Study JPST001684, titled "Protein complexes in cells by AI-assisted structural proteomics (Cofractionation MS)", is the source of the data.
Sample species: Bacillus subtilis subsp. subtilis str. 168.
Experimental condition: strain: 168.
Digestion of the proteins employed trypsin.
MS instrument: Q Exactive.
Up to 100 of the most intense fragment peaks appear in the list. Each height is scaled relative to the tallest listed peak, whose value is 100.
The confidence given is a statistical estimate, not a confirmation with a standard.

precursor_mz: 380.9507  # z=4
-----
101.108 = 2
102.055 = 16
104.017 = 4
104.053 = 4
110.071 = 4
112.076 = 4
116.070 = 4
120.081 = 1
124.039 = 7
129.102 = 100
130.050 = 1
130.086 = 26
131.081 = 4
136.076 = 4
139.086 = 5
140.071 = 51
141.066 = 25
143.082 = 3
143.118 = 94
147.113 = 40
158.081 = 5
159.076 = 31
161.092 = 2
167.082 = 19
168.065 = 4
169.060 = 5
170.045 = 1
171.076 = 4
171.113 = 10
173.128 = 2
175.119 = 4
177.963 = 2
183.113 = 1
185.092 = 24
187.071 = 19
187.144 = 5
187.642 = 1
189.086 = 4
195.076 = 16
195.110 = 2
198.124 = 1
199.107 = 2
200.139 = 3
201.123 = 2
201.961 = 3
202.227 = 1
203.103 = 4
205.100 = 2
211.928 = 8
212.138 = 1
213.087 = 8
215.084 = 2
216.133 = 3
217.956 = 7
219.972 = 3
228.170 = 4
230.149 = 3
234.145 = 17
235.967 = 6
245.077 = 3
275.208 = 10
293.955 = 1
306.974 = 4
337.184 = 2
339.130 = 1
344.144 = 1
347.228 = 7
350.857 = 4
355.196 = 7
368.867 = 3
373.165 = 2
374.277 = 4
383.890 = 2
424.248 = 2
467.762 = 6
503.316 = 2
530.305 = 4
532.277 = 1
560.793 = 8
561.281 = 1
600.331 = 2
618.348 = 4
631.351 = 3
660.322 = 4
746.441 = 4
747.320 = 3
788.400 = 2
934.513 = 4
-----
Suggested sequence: ETGIGESTKDEVKK
Confidence: firm
Mods: none; Molecular formula: C63H109N17O26; Calculated monoisotopic mass: 1519.7730 Da; Precursor error: +0.5 ppm; Matched intensity: 34%; Bond coverage: 10 of 13; Source protein: PTS system trehalose-specific EIIBC component (treP, P39794); Protein's organism: Bacillus subtilis; Order not fixed by the main ion series: E1-I4
Marked peaks:
  147.113 y1
  275.208 y2
  374.277 y3
  187.642 y3 2+
  503.316 y4
  618.348 y5
  746.441 y6
  424.248 y7 2+
  934.513 y8
  467.762 y8 2+
  532.277 y9 2+
  355.196 y9 3+
  560.793 y10 2+
  129.102 y1-H2O
  130.086 y1-NH3
  600.331 y5-H2O
  213.087 b2-H2O
  102.055 a1
  203.103 a2
  344.144 internal DEV
  101.108 imm(K)